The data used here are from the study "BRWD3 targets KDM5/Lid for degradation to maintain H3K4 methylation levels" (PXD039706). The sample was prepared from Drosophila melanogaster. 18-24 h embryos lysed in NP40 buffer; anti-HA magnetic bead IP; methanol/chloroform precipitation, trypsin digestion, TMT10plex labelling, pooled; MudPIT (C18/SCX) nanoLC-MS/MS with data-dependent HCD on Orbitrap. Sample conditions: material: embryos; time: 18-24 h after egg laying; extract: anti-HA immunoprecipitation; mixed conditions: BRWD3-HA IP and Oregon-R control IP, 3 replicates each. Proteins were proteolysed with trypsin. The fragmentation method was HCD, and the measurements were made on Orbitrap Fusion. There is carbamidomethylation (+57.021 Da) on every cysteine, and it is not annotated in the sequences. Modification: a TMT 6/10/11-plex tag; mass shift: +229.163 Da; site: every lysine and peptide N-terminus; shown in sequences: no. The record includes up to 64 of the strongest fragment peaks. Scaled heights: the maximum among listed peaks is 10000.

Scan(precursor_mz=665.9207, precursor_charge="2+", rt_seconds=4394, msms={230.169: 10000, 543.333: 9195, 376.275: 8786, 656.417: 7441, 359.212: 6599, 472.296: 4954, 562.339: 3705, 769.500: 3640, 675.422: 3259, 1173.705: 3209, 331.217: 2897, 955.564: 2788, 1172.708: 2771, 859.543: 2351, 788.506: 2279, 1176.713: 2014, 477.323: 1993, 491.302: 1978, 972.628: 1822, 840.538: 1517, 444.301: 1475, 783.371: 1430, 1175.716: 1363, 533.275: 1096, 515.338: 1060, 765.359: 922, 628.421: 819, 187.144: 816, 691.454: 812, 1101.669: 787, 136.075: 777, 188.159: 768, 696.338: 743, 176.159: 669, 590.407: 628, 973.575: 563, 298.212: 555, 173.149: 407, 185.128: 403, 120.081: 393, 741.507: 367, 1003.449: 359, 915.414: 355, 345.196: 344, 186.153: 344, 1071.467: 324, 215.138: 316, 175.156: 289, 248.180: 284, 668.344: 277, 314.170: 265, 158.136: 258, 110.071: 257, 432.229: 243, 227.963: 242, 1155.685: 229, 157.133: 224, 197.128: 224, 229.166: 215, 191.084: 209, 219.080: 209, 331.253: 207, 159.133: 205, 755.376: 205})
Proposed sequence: ELALLADK
Assignment confidence: confident
Competing matches: none in contention
Theoretical neutral mass: 1329.8273 Da; Explained intensity: 74%; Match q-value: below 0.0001; Source protein: LD30155p (lost, Q9VN21); Location: 99-106; Organism: Drosophila melanogaster; Measured neutral mass: 1329.827 Da; Order taken from the database: none
Assignments: int. LA-28 (157.133), int. LA (185.128), cleaved tag (230.169), int. LAL (298.212), a1 (331.217), b1 (359.212), y1 (376.275), a2 (444.301), b2 (472.296), y2 (491.302), a3 (515.338), b3 (543.333), y3 (562.339), a4 (628.421), b4 (656.417), y4 (675.422), a5 (741.507), b5 (769.500), y5 (788.506), b6 (840.538), y6 (859.543), b7 (955.564), y7 (972.628)